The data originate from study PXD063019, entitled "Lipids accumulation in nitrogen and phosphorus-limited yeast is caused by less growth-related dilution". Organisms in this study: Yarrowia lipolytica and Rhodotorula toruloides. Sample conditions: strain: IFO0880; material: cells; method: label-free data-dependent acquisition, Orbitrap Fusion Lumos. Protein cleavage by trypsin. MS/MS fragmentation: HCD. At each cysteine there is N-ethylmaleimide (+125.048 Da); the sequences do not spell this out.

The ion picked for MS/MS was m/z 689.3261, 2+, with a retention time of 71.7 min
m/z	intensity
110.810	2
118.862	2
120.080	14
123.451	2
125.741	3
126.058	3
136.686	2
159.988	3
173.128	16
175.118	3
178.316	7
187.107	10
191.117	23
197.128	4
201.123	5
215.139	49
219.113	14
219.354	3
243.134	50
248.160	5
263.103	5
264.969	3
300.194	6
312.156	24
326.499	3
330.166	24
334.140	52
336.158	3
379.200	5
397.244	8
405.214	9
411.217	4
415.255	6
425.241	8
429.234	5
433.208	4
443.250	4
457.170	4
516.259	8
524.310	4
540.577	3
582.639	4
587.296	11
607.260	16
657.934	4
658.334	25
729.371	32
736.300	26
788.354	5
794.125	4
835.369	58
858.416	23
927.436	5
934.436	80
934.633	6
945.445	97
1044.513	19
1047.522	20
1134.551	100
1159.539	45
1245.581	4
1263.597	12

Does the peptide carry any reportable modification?
Negative.

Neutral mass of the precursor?
Applying (m/z − 1.00728) × 2 yields 1376.638 Da.

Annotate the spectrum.
y1 +R (175.118); y3 +CL (516.259); y4 +A (587.296); y5 +A (658.334); y6 +A (729.371); y7 +E (858.416); y8 +S (945.445); y9 +V (1044.513); y10 +D (1159.539); b2 +AF (219.113); b3 +D (334.140); b4 +V (433.208); y8-H2O (927.436); a2 (191.117); a4 (405.214); imm. F (120.080)

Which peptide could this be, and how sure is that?
- AFDVSEAAACLR (0.99)
Further peaks fit a co-eluting peptide: LESIVVECMTK/2 at m/z 688.84, with b2 (243.134); y2 (248.160); b3 (330.166); y3 (379.200); b4 (443.250); y4 (607.260); y5 (736.300); y6 (835.369); y7 (934.436); y8 (1047.522); y9 (1134.551); y10 (1263.597)